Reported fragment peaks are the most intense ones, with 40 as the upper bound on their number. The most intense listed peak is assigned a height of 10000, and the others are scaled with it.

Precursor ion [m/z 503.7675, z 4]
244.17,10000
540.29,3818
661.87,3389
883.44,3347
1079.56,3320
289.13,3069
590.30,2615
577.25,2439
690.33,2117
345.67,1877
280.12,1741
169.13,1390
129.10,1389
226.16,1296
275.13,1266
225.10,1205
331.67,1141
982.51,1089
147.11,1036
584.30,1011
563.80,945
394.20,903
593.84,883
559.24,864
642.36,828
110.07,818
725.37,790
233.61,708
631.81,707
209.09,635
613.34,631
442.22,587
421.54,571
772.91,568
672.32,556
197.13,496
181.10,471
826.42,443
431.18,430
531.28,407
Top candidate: HSHSQLPVGTGNKRPGDPK [90%]
PTMs: none; Formula: C85H138N30O27; Precursor error: +3.0 ppm; Intensity explained: 63%; Order not fixed by the main ion series: H1-S2, H3-Q5, G9-D17
Assignments:
imm(H)	110.07
y1-H2O	129.10
y1	147.11
PV-CO internal	169.13
PV internal	197.13
b2	225.10
y2-H2O	226.16
y2	244.17
b5-H2O++	280.12
b5++	289.13
b6++	345.67
b7++	394.20
b4-H2O	431.18
b5-H2O	559.24
y11++	563.80
b5	577.25
b17+++	590.30
y12++	613.34
y13++	661.87
b6-H2O	672.32
b6	690.33

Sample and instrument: The biological material was derived from Homo sapiens. The peptides result from digestion with trypsin. Fragmentation technique: HCD.